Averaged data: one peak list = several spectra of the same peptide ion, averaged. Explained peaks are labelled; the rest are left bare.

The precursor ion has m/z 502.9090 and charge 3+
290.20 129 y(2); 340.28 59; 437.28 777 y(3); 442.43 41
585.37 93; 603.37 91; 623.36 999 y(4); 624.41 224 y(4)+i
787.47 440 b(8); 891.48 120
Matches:
#1 AIHYTSGGPWFDR 0.90
Molecular formula: C70H95N19O19

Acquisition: The material is from Zea mays. Fragmentation by HCD. The fragment scans are low resolution (about ±0.5 m/z).